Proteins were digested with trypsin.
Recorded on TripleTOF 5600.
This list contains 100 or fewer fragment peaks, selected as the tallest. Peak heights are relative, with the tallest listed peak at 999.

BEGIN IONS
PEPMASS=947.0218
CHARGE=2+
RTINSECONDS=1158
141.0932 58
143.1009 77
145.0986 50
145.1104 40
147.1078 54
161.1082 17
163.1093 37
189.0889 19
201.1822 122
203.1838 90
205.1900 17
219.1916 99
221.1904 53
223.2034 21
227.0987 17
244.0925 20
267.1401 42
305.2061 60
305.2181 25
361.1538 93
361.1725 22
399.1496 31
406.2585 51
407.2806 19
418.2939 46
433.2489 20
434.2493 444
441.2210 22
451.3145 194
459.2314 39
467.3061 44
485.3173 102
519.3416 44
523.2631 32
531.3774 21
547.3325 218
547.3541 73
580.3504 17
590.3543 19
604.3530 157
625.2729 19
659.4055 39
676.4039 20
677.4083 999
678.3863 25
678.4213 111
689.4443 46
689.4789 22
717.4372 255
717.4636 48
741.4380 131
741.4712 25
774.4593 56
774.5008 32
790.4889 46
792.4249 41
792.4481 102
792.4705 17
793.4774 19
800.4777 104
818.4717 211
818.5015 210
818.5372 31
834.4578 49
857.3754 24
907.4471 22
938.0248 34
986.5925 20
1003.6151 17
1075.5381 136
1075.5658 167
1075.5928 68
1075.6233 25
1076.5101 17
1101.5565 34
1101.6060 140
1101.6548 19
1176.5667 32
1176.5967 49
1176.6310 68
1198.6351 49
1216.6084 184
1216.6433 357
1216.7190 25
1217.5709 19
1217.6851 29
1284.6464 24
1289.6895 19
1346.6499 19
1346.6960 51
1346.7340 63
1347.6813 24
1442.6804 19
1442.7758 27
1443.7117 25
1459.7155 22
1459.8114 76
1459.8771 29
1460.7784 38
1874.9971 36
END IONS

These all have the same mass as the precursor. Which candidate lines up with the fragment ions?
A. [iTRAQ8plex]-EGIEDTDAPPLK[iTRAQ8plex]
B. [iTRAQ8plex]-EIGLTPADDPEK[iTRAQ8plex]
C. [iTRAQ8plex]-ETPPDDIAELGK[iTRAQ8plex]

Selected: B, [iTRAQ8plex]-EIGLTPADDPEK[iTRAQ8plex].

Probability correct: 0.99
Peak annotations: 227.10 -> internal-PE | 399.15 -> internal-PADD | 406.26 -> a1+ | 434.25 -> b1+ | 451.31 -> y1+ | 519.34 -> a2+ | 547.33 -> b2+ | 580.35 -> y2+ | 604.35 -> b3+ | 659.41 -> y3-H2O+ | 677.41 -> y3+ | 689.44 -> a4+ | 717.44 -> b4+ | 790.49 -> a5+ | 792.45 -> y4+ | 800.48 -> b5-H2O+ | 818.50 -> b5+ | 907.45 -> y5+ | 938.02 -> precursor-H2O++ | 986.59 -> b7+ | 1075.57 -> y7+ | 1101.61 -> b8+ | 1176.60 -> y8+ | 1198.64 -> b9-H2O+ | 1216.64 -> b9+ | 1289.69 -> y9+ | 1346.70 -> y10+ | 1442.78 -> y11-NH3+ | 1459.81 -> y11+